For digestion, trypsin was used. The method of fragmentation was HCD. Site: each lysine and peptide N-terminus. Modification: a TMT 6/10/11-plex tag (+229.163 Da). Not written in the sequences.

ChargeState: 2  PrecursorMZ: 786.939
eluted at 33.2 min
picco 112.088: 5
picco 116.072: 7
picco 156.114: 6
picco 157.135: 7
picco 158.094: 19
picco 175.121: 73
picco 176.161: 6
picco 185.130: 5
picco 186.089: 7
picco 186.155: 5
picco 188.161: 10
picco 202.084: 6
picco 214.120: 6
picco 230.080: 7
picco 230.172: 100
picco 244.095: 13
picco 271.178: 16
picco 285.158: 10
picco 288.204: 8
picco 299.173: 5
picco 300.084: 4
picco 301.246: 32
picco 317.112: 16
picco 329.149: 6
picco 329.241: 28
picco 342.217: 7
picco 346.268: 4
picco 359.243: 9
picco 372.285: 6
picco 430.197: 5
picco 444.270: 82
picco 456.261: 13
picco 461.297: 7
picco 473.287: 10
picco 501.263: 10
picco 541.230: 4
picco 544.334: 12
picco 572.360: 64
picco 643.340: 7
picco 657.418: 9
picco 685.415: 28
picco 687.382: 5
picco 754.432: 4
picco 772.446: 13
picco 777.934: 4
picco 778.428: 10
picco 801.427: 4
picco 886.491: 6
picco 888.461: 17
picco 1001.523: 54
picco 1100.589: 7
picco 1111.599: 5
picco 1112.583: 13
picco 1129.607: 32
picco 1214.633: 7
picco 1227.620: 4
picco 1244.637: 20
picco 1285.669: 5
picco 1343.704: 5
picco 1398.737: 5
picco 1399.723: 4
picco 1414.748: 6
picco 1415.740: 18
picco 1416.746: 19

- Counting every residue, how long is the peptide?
  Residues: 12.

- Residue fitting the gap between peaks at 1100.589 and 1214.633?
  Observed 114.044, residue mass 114.043, matched to asparagine (N).

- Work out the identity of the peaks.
  112.088 is immonium R-NH3, 157.135 is int. AI-CO, 158.094 is y1-NH3, 175.121 is y1, 185.130 is int. AI, 186.089 is int. NA, 202.084 is int. SN, 214.120 is int. VN, 230.080 is int. ND, 230.172 is whole tag, 244.095 is int. DQ, 271.178 is y2-NH3, 285.158 is int. VNA, 288.204 is y2, 299.173 is int. NAI, 301.246 is a1, 317.112 is int. SND, 329.149 is int. NDV, 329.241 is b1, 342.217 is y3-NH3, 359.243 is y3, 430.197 is int. LSND, 444.270 is b2, 456.261 is y4-NH3, 473.287 is y4, 544.334 is a3, 572.360 is y5, 657.418 is a4, 685.415 is b4, 687.382 is y6, 754.432 is b5-H2O, 772.446 is b5, 777.934 is parent-H2O²⁺, 778.428 is parent-NH3²⁺, 801.427 is y7, 886.491 is b6, 888.461 is y8, 1001.523 is b7, 1100.589 is b8, 1111.599 is y10-H2O, 1112.583 is y10-NH3, 1129.607 is y10, 1214.633 is b9, 1244.637 is y11, 1285.669 is b10

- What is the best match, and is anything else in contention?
  VDQLSNDVNAIR - 99%

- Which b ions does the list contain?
  b1, b2, b4, b5, b6, b7, b8, b9 and b10.

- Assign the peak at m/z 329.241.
  m/z 329.241 is assigned as b1, that is, the first residue (V), charge 1+.

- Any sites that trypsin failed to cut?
  None present.